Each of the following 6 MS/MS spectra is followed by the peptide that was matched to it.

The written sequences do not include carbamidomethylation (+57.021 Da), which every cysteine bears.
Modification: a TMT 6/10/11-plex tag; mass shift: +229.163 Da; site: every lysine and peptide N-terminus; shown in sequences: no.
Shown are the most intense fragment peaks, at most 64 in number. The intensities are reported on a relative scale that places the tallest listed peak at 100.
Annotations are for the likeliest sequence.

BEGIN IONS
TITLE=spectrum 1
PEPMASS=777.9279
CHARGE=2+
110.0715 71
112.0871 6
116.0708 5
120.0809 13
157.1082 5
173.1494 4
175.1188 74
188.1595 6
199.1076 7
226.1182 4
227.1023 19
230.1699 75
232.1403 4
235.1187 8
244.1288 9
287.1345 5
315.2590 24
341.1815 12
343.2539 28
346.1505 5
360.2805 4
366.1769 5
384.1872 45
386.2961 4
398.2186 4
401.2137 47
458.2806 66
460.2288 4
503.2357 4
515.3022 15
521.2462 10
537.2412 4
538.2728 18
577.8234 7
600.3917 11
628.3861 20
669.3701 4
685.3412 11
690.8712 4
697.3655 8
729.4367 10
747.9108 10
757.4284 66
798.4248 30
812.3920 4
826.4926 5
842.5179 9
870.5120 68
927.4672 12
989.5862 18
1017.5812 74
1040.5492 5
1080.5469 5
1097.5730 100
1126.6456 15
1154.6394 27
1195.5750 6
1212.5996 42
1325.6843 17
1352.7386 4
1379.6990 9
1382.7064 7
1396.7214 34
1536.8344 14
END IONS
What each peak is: {"1097.57": "y9", "230.17": "intact tag", "175.12": "y1", "1017.58": "b7", "110.07": "imm. H", "870.51": "b6", "757.43": "b5", "458.28": "b2", "401.21": "y3", "384.19": "y3-NH3", "1212.60": "y10", "798.42": "y6", "343.25": "b1", "1154.64": "b8", "315.26": "a1", "628.39": "b4", "227.10": "internal PE", "989.59": "a7", "538.27": "y4", "515.30": "b3", "1126.65": "a8", "120.08": "imm. F", "927.47": "y7", "600.39": "a4", "685.34": "y5", "521.25": "y4-NH3", "729.44": "a5", "842.52": "a6", "235.12": "internal HP", "199.11": "internal PE-CO", "577.82": "b8(2+)", "112.09": "imm. R-NH3", "1195.58": "y10-NH3", "1080.55": "y9-NH3", "1040.55": "y8", "157.11": "y1-H2O", "287.13": "y2-NH3", "690.87": "b10(2+)", "398.22": "internal LFH"}
First choice: LDGLELFHPER
Conf.: high, 99%
Other contenders: none found
Residues the ladder does not order: P9-E10

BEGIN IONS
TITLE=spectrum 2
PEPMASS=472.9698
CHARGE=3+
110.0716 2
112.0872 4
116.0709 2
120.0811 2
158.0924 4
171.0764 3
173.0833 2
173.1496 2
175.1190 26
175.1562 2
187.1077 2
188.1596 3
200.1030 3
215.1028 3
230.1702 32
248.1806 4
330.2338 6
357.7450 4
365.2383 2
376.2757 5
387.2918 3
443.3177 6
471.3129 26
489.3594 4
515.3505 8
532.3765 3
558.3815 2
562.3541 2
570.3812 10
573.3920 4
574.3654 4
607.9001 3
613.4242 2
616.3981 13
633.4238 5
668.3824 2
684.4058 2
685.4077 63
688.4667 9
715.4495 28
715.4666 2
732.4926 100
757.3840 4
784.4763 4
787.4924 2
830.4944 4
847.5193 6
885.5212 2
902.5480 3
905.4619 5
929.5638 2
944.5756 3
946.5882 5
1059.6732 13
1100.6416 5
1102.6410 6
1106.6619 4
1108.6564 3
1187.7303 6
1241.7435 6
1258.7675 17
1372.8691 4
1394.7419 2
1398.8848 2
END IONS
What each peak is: {"732.49": "y4", "685.41": "b4", "230.17": "intact tag", "471.31": "b2", "175.12": "y1", "616.40": "y3-NH3", "1059.67": "y7", "570.38": "b3", "515.35": "y2-NH3", "443.32": "a2", "330.23": "a1", "847.52": "y5", "946.59": "y6", "633.42": "y3", "784.48": "b5", "112.09": "imm. R-NH3", "830.49": "y5-NH3", "357.75": "y4-H2O(2+)", "158.09": "y1-NH3", "215.10": "internal VD", "532.38": "y2", "715.47": "y4-NH3", "885.52": "b6", "558.38": "internal VTK", "187.11": "internal VD-CO", "929.56": "y6-NH3", "668.38": "b4-NH3"}
First choice: QIVDVTKR
Conf.: high, 99%
Other contenders: none found
Protein: Proton-coupled antiporter flippase LtaA (ltaA, Q99V76) | Residues the ladder does not order: none

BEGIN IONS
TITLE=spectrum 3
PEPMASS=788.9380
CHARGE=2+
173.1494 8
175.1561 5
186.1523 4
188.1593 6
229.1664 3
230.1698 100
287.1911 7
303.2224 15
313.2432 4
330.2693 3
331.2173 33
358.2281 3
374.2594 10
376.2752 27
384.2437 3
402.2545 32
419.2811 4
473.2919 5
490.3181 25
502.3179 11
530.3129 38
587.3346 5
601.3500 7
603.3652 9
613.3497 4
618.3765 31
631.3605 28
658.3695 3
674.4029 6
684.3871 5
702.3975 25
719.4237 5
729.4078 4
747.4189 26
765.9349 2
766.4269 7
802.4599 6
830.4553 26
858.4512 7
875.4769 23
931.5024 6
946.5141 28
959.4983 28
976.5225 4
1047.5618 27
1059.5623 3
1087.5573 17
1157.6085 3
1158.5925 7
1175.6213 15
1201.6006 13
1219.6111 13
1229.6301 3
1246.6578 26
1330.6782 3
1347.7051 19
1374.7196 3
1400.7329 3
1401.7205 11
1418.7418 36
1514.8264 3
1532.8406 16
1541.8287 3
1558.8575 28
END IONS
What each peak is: {"230.17": "intact tag", "530.31": "b3", "331.22": "b1", "402.25": "b2", "618.38": "y3", "946.51": "y6", "959.50": "b7", "631.36": "b4", "376.28": "y1", "1047.56": "y7", "830.46": "b6", "747.42": "y4", "1246.66": "y9", "490.32": "y2", "702.40": "b5", "875.48": "y5", "1087.56": "b8", "1175.62": "y8", "303.22": "a1", "1201.60": "b9", "502.32": "a3", "374.26": "a2", "603.37": "a4", "858.45": "y5-NH3", "601.35": "y3-NH3", "1158.59": "y8-NH3", "802.46": "a6", "931.50": "a7", "674.40": "a5", "473.29": "y2-NH3", "684.39": "b5-H2O", "729.41": "y4-H2O", "613.35": "b4-H2O", "1059.56": "a8", "1157.61": "y8-H2O", "384.24": "b2-H2O", "1229.63": "y9-NH3"}
First choice: TAQTAQEQNK
Conf.: high, 99%
Other contenders: none found
Protein: Iron-regulated surface determinant protein A (isdA, Q99UX4) | Residues the ladder does not order: none

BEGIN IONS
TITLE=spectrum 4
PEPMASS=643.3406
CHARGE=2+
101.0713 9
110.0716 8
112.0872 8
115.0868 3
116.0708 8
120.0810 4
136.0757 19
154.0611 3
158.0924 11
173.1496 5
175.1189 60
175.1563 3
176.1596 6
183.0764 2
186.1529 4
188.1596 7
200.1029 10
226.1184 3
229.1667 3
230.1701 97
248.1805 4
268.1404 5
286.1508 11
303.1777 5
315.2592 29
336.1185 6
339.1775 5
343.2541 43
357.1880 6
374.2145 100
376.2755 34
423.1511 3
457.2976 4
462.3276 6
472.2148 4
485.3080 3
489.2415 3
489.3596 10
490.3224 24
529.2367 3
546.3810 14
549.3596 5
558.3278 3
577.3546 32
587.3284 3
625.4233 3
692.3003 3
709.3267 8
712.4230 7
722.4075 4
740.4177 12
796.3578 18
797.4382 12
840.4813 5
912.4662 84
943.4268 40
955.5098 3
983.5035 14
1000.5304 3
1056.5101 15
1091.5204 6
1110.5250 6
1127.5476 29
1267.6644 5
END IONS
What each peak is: {"374.21": "y3", "230.17": "intact tag", "912.47": "b6", "175.12": "y1", "343.25": "b1", "943.43": "y8", "577.35": "b3", "315.26": "a1", "490.32": "b2", "136.08": "imm. Y", "796.36": "y7", "983.50": "b7", "797.44": "b5", "740.42": "b4", "158.09": "y1-NH3", "286.15": "y2-NH3", "200.10": "internal AQ", "101.07": "imm. Q", "709.33": "y6", "112.09": "imm. R-NH3", "712.42": "a4", "357.19": "y3-NH3", "462.33": "a2", "336.12": "internal YGD", "303.18": "y2", "549.36": "a3", "120.08": "imm. F", "722.41": "b4-H2O", "472.21": "y8(2+)", "955.51": "a7", "529.24": "y5-NH3", "423.15": "internal SYGD", "692.30": "y6-NH3", "489.24": "y4"}
First choice: LFSYGDAQR
Conf.: high, 99%
Other contenders: none found
Residues the ladder does not order: none

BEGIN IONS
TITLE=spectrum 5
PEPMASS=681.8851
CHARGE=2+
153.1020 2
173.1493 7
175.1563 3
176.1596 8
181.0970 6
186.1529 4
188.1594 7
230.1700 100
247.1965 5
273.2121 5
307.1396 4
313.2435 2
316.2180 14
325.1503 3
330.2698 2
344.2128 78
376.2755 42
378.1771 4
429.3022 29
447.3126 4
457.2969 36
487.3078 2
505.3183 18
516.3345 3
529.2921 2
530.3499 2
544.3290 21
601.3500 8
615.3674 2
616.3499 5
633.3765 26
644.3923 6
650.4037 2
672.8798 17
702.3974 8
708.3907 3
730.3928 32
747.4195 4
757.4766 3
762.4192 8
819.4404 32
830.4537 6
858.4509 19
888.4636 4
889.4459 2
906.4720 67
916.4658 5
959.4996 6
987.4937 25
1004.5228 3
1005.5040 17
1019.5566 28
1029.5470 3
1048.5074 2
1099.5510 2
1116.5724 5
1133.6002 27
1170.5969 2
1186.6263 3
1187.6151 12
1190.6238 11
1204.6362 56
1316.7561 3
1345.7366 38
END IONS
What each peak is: {"230.17": "intact tag", "344.21": "b1", "906.47": "y6", "376.28": "y1", "457.30": "b2", "730.39": "b5", "819.44": "y5", "429.30": "a2", "1019.56": "y7", "633.38": "y3", "987.49": "b7", "544.33": "b3", "858.45": "b6", "505.32": "y2", "672.88": "parent-H2O(2+)", "316.22": "a1", "601.35": "b4", "702.40": "a5", "762.42": "y4", "959.50": "a7", "830.45": "a6", "616.35": "y3-NH3", "888.46": "y6-H2O", "516.33": "a3", "889.45": "y6-NH3", "615.37": "y3-H2O", "487.31": "y2-H2O"}
First choice: NISGEQEK
Conf.: high, 99%
Other contenders: none found
Protein: Alanine racemase 1 (alr1, P63479) | Residues the ladder does not order: none

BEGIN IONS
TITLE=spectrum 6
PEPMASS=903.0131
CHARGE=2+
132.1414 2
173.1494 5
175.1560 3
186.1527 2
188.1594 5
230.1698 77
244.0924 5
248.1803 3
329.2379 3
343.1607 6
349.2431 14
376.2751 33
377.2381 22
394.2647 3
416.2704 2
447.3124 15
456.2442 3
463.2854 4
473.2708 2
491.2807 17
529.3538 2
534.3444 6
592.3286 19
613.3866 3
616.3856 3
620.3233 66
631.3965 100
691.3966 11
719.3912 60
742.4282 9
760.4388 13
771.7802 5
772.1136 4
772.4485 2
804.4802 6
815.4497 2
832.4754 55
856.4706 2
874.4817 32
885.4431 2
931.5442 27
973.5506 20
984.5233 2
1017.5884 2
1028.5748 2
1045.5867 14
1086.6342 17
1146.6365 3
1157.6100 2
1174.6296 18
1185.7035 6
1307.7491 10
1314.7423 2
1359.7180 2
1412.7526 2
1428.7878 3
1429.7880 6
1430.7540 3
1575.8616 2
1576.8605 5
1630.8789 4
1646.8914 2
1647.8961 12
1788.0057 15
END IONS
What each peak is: {"631.40": "y4", "230.17": "intact tag", "620.32": "b3", "719.39": "b4", "832.48": "b5", "376.28": "y1", "874.48": "y6", "931.54": "b6", "377.24": "b1", "973.55": "y7", "592.33": "a3", "1174.63": "b8", "491.28": "b2", "1086.63": "y8", "447.31": "y2", "1045.59": "b7", "349.24": "a1", "760.44": "y5", "691.40": "a4", "742.43": "y5-H2O", "1185.70": "y9", "534.34": "y3", "343.16": "internal NEV", "804.48": "a5", "244.09": "internal NE", "463.29": "a2", "613.39": "y4-H2O", "1146.64": "a8", "1428.79": "y11", "456.24": "internal NEVL", "1157.61": "b8-NH3", "856.47": "y6-H2O", "815.45": "b5-NH3", "473.27": "b2-H2O", "1314.74": "y10", "1017.59": "a7"}
First choice: FNEVLVNEPSAK
Conf.: high, 99%
Other contenders: none found
Protein: ATP-dependent Clp protease ATP-binding subunit ClpL (clpL, Q99R88) | Residues the ladder does not order: none

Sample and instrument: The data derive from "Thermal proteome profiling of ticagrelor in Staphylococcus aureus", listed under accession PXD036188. Sample origin: Staphylococcus aureus. The protease used was trypsin. The instrument was Q Exactive.